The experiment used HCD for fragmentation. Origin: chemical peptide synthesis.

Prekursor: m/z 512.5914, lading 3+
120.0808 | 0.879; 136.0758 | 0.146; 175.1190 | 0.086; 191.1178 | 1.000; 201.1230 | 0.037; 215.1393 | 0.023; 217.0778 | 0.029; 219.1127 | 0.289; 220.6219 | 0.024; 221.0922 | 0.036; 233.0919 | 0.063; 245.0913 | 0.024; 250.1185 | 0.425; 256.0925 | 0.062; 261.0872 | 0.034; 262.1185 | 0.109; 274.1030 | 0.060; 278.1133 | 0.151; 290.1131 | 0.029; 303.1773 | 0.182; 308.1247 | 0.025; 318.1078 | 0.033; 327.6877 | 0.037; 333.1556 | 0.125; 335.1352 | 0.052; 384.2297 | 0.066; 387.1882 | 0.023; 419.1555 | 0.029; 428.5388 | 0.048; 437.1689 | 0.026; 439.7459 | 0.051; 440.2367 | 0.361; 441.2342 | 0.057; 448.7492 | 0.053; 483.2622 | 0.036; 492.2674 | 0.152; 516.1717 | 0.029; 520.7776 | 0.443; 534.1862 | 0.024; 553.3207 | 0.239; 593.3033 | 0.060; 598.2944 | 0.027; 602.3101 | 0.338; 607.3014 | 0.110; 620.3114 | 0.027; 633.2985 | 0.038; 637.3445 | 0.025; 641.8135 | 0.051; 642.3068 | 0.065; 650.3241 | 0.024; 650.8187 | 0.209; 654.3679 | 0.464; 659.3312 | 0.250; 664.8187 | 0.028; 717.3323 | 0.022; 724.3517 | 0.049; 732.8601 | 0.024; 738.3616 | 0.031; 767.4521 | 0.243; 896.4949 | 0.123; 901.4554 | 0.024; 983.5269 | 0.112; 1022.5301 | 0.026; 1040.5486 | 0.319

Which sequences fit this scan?
1. AFNYGSELTLHQR [99%]

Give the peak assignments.
120.08 [immonium F], 136.08 [immonium Y], 175.12 [y1], 191.12 [a2], 215.14 [int LT], 219.11 [b2], 220.62 [y3²⁺], 221.09 [int YG], 250.12 [int NY-CO], 256.09 [int GSE-H2O], 262.12 [int FN], 274.10 [int GSE], 278.11 [int NY], 290.11 [int YGS-H2O], 303.18 [y2], 308.12 [int YGS], 327.69 [y5²⁺], 333.16 [b3], 335.14 [int NYG], 384.23 [y6²⁺], 387.19 [int GSEL], 437.17 [int YGSE], 439.75 [y7-H2O²⁺], 440.24 [y3], 448.75 [y7²⁺], 483.26 [y8-H2O²⁺], 492.27 [y8²⁺], 520.78 [y9²⁺], 553.32 [y4], 593.30 [y10-H2O²⁺], 602.31 [y10²⁺], 637.34 [y5-NH3], 650.32 [y11-H2O²⁺], 650.82 [y11-NH3²⁺], 654.37 [y5], 659.33 [y11²⁺], 724.35 [y12-NH3²⁺], 732.86 [y12²⁺], 767.45 [y6], 896.49 [y7], 983.53 [y8], 1022.53 [y9-H2O], 1040.55 [y9]

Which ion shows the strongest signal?
Ion a2 is the peak at m/z 191.1178: the first 2 residues (AF), charge 1+, minus CO.

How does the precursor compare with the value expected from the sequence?
Compared with the calculated m/z (512.5916), the error amounts to -0.3 ppm.

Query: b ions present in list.
b2 and b3.